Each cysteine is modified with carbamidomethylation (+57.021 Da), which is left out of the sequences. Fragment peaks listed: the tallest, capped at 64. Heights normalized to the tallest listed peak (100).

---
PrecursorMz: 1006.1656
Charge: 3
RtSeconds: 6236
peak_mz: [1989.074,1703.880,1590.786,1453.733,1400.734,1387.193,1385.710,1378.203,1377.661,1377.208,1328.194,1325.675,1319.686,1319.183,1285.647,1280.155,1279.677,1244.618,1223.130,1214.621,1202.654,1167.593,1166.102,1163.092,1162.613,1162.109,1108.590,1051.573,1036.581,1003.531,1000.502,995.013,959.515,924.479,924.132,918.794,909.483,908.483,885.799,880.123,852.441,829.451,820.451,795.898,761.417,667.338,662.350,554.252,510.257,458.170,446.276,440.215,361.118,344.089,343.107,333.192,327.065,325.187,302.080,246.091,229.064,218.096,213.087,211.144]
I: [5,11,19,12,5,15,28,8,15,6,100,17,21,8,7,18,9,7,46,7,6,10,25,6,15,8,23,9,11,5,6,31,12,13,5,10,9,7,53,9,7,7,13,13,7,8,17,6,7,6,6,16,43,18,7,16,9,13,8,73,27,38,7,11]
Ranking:
1) NMDPLNDNIATLLHQSSDKFVSELWK via the M+1 peak (90%)
Modified residues: none
Matched intensity: 74%
Bond coverage: 18 of 25
From protein: Myosin-9 (MYH9, P35579)
Protein positions: 588-613
Order not shown by the fragments: N1-M2, I9-A10, T11-L12, S16-D18, S22-E23, W25-K26
Fragment assignments: y2 at 333.192 | y3 at 446.276 | y5 at 662.350 | y6 at 761.417 | y7 at 908.483 | y8 at 1036.581 | y11 at 1325.675 | y12 at 1453.733 | y13 at 1590.786 | y13++ at 795.898 | y14 at 1703.880 | y14++ at 852.441 | y16++ at 959.515 | y18++ at 1051.573 | y19++ at 1108.590 | y20++ at 1166.102 | y21++ at 1223.130 | y22++ at 1279.677 | y23++ at 1328.194 | y23+++ at 885.799 | y24++ at 1385.710 | b2 at 246.091 | b3 at 361.118 | b4 at 458.170 | y21-NH3++ at 1214.621 | y23-H2O++ at 1319.183 | y23-NH3++ at 1319.686 | b2-NH3 at 229.064 | b3-H2O at 343.107 | b3-NH3 at 344.089 | a2 at 218.096 | int(PL) at 211.144 | int(DP) at 213.087 | int(PLN) at 325.187 | int(DPLN) at 440.215 | int(PLNDNI) at 667.338 | y7 M+1 at 909.483

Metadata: The specimen is from Homo sapiens. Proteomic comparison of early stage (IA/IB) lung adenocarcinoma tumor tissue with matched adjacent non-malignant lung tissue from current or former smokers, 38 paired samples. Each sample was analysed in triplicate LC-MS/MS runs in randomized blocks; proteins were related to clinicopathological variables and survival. Experimental condition: material: lung tissue; clinical group: lung adenocarcinoma tumor; method: nanoLC-MS/MS, Q Exactive Plus, data-dependent, label-free. The protein sample was treated with trypsin for digestion. The technique used to fragment the peptides was HCD.